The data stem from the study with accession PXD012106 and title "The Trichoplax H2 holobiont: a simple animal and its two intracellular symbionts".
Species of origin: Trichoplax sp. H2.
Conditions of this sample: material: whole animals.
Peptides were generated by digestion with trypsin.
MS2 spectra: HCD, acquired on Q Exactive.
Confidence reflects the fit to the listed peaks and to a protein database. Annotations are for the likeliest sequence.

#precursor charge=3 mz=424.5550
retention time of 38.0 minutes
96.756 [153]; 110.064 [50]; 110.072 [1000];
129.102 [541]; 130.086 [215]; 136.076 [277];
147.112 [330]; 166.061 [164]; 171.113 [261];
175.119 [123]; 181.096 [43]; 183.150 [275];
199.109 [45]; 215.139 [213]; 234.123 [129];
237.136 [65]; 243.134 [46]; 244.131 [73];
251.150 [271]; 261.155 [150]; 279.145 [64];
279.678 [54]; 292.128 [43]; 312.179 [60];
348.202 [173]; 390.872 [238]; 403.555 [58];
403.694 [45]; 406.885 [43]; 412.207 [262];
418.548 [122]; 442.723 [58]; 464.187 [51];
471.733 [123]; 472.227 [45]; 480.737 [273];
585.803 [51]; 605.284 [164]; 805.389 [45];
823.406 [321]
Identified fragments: 147.11 -> y1 +K, 261.16 -> y2 +N, 823.41 -> y7, 412.21 -> y7(2+), 480.74 -> y8(2+) +H, 585.80 -> y10(2+) +PI, 390.87 -> y10(3+), 199.11 -> b2 +TP, 129.10 -> y1-H2O, 130.09 -> y1-NH3, 244.13 -> y2-NH3, 805.39 -> y7-H2O, 403.69 -> y7-NH3(2+), 471.73 -> y8-H2O(2+), 472.23 -> y8-NH3(2+), 181.10 -> b2-H2O, 171.11 -> a2, 418.55 -> p-H2O(3+), 237.14 -> internal HV, 251.15 -> internal IH, 348.20 -> internal PIH, 464.19 -> internal HPND, 110.07 -> immonium H
Assignment: TPIHPNDHVNK 99%
Intensity explained: 71% | Backbone bonds with an ion: 6 of 10 | Neutral mass: 1270.643 Da | Order not shown by the fragments: P5-V9